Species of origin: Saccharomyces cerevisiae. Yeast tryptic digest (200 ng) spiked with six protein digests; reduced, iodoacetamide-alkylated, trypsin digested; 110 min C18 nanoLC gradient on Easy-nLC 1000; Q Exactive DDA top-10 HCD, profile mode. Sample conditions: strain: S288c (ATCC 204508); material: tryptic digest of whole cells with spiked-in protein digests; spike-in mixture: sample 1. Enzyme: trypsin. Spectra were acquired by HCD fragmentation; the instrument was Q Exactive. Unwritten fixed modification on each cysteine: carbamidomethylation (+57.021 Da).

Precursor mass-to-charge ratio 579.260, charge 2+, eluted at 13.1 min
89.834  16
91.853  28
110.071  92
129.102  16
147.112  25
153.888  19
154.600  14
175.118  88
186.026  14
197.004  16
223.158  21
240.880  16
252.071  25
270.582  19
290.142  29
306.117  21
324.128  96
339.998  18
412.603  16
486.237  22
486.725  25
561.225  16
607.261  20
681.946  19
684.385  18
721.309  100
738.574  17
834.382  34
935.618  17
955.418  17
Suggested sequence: GEHINSTEDR 99%
Elemental formula: C45H72N16O20
Monoisotopic mass: 1156.5109 Da
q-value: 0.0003
Precursor neutral mass: 1156.505 Da
Identified fragments: imm. H at 110.071, y1 at 175.118, y2 at 290.142, b3-H2O at 306.117, b3 at 324.128, y8^2 at 486.237, y5 at 607.261, y6 at 721.309, y7 at 834.382